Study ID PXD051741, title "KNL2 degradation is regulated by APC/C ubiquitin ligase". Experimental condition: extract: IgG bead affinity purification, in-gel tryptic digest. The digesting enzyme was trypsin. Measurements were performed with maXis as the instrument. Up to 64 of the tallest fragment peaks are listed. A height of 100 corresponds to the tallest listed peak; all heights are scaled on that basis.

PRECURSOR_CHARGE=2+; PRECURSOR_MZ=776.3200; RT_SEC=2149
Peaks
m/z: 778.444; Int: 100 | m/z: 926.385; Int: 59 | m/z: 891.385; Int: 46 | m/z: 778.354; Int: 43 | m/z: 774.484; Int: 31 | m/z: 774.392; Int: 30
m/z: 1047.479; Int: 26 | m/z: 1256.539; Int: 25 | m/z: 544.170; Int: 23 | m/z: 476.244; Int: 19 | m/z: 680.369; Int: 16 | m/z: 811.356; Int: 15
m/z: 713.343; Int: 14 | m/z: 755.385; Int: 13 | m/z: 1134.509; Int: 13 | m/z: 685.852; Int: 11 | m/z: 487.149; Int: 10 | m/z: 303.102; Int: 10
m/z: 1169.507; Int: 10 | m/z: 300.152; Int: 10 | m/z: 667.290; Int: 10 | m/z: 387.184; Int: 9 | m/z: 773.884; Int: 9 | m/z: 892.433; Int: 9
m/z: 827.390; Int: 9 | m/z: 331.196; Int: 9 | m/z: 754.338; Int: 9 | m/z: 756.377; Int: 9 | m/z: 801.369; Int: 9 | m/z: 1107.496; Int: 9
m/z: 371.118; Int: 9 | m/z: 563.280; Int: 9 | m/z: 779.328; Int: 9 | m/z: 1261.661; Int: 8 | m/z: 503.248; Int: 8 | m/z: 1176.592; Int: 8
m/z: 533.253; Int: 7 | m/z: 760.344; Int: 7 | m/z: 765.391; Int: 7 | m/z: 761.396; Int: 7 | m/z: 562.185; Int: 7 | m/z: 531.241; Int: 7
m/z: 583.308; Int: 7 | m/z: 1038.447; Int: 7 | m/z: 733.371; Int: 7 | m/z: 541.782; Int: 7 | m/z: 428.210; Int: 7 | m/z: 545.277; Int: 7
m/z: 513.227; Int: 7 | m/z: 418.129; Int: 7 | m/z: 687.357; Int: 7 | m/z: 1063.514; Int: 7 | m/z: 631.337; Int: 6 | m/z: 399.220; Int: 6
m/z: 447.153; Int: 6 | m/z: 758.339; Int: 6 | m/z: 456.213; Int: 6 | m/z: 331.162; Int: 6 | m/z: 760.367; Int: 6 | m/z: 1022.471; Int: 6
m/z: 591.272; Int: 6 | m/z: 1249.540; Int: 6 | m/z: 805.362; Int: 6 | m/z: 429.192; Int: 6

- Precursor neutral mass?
  It comes to 1550.625 Da, via (m/z − 1.00728) × 2.

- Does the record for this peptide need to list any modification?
  Yes, the peptide has acetylation on the N-terminus and oxidation on M9.

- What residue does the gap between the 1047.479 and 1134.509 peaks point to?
  Measured gap 87.030 versus residue mass 87.032: a match to serine (S).

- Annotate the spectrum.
  y3 +PSK at 331.20, y5 +DS at 533.25, y8 +NPM[+15.9949] at 891.39, y10 +GV at 1047.48, y11 +S at 1134.51, y12 +D at 1249.54, b2 +[+42.0106]-ME at 303.10, b3 +D at 418.13, b5 +SG at 562.19, y7-CH4SO at 713.34, y8-CH4SO at 827.39, b4-H2O at 487.15, b5-H2O at 544.17

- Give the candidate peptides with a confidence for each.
  [+42.0106]-MEDSGVNPM[+15.9949]DSPSK, near certain

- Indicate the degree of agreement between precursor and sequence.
  The calculated m/z equals 776.3187; accordingly, the error equals +1.7 ppm.